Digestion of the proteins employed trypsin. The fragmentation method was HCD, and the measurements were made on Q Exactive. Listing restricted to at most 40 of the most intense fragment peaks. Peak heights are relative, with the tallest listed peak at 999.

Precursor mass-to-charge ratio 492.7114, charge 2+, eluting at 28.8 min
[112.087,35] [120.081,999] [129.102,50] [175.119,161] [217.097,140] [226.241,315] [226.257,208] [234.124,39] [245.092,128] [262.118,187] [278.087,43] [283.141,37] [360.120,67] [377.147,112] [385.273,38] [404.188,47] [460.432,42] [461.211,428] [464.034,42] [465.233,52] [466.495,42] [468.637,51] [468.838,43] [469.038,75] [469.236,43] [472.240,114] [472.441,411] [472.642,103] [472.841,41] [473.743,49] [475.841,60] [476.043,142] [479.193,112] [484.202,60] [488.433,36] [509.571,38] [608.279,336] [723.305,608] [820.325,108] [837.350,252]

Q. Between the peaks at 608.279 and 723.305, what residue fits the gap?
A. Subtraction gives 115.026, which matches the residue mass of aspartate (D) (115.027).

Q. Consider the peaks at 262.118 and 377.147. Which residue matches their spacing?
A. The gap equals 115.029 and corresponds to aspartate (D), which has a residue mass of 115.027.

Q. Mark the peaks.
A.
175.119: y1 +R
404.188: y3 +ND
461.211: y4 +G
608.279: y5 +F
723.305: y6 +D
837.350: y7 +N
262.118: b2 +FN
377.147: b3 +D
820.325: y7-NH3
245.092: b2-NH3
360.120: b3-NH3
234.124: a2
484.202: parent-NH3 2+
112.087: immonium R-NH3
120.081: immonium F

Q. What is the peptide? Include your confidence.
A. FNDFGNDR
Confidence in the match: confident

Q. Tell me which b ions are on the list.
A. b2 and b3.

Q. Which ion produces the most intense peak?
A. The signal at m/z 120.081 corresponds to immonium F, namely the immonium ion of phenylalanine.

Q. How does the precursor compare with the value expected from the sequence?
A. Theoretical m/z = 492.7121, thus error = -1.5 ppm.

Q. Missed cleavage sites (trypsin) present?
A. There are none.